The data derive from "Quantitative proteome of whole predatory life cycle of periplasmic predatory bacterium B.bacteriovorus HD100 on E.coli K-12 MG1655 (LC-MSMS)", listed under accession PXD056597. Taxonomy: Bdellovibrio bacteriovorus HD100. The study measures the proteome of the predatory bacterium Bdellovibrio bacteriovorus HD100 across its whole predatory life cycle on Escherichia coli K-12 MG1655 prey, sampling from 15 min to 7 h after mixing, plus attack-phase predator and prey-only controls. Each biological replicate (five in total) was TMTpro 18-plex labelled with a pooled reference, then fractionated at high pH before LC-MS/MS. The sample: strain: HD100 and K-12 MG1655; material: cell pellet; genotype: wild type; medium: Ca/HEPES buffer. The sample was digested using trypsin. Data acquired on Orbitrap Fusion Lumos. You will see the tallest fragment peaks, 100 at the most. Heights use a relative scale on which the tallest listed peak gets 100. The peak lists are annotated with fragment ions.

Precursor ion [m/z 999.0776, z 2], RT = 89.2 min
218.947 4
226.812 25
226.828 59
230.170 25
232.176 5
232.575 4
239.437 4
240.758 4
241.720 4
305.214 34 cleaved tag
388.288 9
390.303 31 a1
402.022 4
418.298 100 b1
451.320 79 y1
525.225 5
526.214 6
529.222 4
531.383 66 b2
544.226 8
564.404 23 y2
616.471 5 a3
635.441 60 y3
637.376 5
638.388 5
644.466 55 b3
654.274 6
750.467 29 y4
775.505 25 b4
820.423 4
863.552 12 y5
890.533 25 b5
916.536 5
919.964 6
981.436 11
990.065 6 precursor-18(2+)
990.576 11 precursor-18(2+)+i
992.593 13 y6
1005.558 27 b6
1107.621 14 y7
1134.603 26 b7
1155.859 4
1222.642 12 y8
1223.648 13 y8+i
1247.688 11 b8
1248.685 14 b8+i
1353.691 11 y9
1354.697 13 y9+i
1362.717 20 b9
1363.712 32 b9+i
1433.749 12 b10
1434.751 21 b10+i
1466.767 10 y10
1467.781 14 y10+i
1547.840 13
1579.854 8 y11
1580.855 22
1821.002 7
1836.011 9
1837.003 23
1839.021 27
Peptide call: [+304.2071]-ILLMDDEIDALK[+304.2071]
Match probability: 99%
Mods: a TMTpro tag on the N-terminus and a TMTpro tag on K12 | Chemical formula: C77[13C]14H155N15[15N]4O27S | Error: -0.3 ppm | Cleavages seen: 11 of 11 | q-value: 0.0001 | Measured neutral mass: 1996.141 Da | Order not fixed by the main ion series: none